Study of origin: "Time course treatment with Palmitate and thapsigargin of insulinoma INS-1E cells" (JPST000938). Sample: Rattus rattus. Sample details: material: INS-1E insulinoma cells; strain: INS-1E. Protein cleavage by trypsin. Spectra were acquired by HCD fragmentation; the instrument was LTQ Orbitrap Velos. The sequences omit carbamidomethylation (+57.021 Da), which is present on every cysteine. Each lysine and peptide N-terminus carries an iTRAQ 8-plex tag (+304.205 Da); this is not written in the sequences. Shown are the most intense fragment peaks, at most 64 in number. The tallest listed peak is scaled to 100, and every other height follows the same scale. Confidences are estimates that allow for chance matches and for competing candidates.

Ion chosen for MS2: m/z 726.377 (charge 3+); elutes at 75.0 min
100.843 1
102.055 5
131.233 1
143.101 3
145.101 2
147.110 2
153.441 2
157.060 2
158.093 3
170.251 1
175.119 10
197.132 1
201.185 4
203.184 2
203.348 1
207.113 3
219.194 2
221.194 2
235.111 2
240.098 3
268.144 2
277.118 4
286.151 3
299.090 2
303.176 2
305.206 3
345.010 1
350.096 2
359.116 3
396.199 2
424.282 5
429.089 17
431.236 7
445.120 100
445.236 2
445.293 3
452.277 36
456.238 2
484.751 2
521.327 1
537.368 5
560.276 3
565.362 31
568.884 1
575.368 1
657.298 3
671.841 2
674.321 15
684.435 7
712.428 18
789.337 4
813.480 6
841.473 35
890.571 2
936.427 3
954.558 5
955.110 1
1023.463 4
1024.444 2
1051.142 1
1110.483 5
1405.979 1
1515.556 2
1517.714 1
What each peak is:
175.12: y1
303.18: y2
431.24: y3
560.28: y4
674.32: y5
789.34: y6
936.43: y7
1023.46: y8
1110.48: y9
452.28: b1
565.36: b2
712.43: b3
841.47: b4
954.56: b5
158.09: y1-NH3
286.15: y2-NH3
657.30: y5-NH3
424.28: a1
537.37: a2
684.44: a3
813.48: a4
207.11: internal SF-CO
235.11: internal SF
277.12: internal FE
359.12: internal DNE
102.06: E immonium
305.21: whole tag
Interpretation: FLFEILSSFDNEQQR, 99%
Modifications: only the fixed ones | Intensity explained: 56% | Protein match: E3 ubiquitin-protein ligase TRIP12 (Trip12, F1LP64) | Protein positions: 1931-1945